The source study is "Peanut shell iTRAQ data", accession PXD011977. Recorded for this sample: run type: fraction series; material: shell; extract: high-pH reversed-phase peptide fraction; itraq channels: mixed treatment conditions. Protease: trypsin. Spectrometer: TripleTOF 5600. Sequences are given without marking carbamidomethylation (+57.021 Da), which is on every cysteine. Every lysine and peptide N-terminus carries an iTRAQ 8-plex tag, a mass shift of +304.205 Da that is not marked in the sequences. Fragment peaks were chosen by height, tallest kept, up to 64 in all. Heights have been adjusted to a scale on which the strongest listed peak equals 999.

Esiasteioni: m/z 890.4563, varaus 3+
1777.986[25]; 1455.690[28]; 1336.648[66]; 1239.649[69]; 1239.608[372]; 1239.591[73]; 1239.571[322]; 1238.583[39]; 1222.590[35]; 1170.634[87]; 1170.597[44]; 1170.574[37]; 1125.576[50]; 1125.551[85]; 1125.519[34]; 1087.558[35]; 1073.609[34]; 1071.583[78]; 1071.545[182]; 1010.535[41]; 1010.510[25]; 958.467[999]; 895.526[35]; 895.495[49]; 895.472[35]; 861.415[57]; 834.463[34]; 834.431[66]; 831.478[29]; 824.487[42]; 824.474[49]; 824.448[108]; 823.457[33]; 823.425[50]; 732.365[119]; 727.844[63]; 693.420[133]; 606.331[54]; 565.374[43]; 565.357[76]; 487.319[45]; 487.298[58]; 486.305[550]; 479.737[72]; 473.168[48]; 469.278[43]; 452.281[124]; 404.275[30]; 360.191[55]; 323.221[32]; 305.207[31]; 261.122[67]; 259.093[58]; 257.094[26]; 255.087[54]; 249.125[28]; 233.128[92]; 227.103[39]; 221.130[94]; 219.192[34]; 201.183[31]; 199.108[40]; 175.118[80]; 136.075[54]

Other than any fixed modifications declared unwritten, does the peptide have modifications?
None.

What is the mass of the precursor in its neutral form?
2668.347 Da = 3 × (m/z − 1.00728).

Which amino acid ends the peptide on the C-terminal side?
It is arginine (R).

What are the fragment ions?
imm. Y: 136.08
y1: 175.12
int(PT): 199.11
int(PE): 227.10
int(PY-CO): 233.13
int(PY): 261.12
int(PYV): 360.19
b1: 452.28
y4-NH3: 469.28
int(PEMD): 473.17
y8^2+: 479.74
y4: 486.31
b2: 565.36
b3: 693.42
y6: 732.37
b4: 824.47
y7: 861.42
b5: 895.50
y8: 958.47
b6: 1010.54
y9: 1071.55
b7: 1125.55
y10: 1170.63
b8-NH3: 1222.59
b8: 1239.59
b9: 1336.65

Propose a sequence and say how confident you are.
FLQMADDNPYVIPEMDPTLR
How sure: 99%
Next best: nothing close